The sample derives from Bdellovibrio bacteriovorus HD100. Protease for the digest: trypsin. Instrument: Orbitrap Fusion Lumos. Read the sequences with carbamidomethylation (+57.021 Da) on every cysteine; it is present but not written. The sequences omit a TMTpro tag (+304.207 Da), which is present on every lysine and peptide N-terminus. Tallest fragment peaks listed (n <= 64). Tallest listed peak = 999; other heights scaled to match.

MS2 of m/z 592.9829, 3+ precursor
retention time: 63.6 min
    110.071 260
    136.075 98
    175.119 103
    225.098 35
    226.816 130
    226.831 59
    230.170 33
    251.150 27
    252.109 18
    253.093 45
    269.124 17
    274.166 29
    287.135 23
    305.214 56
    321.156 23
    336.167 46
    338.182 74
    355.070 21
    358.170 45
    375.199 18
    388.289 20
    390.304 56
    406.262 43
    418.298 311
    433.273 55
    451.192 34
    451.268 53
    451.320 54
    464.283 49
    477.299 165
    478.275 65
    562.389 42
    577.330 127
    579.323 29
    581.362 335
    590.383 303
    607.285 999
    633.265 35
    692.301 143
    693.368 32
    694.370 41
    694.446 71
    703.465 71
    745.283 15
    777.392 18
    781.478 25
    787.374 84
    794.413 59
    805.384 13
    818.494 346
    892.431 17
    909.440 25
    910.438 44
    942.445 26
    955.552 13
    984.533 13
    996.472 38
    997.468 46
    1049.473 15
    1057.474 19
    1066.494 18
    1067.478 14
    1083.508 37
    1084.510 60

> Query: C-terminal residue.
That is arginine (R).

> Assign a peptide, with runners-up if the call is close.
1) IYISSDTNQIYR 0.90

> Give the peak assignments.
136.075 Imm-Y, 175.119 y1, 305.214 whole tag, 321.156 y2-NH3, 338.182 y2, 390.304 a1, 418.298 b1, 451.268 y3, 579.323 y4, 581.362 b2, 693.368 y5, 694.446 b3, 777.392 y6-NH3, 781.478 b4, 794.413 y6, 909.440 y7, 996.472 y8, 997.468 y8 isotope, 1083.508 y9

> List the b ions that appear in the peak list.
b1, b2, b3 and b4.

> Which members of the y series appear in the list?
y1, y2, y3, y4, y5, y6, y7, y8 and y9.